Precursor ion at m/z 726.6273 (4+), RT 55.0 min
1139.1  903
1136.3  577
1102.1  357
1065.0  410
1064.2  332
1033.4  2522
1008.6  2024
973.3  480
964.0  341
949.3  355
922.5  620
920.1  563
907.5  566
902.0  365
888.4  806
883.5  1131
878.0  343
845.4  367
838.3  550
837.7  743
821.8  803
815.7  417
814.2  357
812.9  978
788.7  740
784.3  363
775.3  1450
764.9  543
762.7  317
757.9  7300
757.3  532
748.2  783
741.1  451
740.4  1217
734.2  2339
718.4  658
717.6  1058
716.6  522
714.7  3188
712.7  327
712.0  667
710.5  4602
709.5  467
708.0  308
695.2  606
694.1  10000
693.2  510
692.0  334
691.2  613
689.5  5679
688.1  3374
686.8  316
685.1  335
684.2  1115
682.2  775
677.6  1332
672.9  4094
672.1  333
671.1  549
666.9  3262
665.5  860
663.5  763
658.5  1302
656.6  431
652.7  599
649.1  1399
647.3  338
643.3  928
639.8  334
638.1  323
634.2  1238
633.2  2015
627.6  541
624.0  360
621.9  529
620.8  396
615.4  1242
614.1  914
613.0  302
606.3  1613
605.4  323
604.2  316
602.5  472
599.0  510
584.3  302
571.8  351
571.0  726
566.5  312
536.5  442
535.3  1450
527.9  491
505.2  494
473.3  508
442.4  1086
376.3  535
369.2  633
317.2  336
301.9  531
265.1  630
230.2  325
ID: [+229.1629]-TRDPTPRPPGLPEEATALAAPS[+79.9663]PPR (confidence 0.99)
Mods: a TMT 6/10/11-plex tag on the N-terminus and phosphorylation on S22
Formula: C121[13C]4H205N35[15N]O41P
Theoretical neutral mass: 2902.4905 Da
Intensity explained: 31%
Backbone bonds with an ion: 6 of 24
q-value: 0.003
Protein match: Scavenger receptor class F member 2 (SCARF2, Q96GP6)
Taxon: Homo sapiens
Assignments: {"369.2": "y3", "535.3": "y5-H3PO4", "536.5": "y5-H3PO4 iso1", "606.3": "y6-H3PO4", "633.2": "y5", "649.1": "b16(3+)", "672.9": "b17(3+)", "710.5": "b18(3+)", "734.2": "b19(3+)", "757.9": "b12(2+) or b20(3+)", "775.3": "y7", "888.4": "y8", "1008.6": "b17(2+)", "1033.4": "y11-H3PO4"}

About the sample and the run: Organism of origin: Homo sapiens. Conditions of this sample: strain: HEK293T; material: cells; extract: phosphopeptide enrichment (Fe-NTA); fraction: 6. Digested with trypsin. Recorded with CID fragmentation (instrument: Orbitrap Fusion Lumos). Fragment tolerance: 0.5 m/z.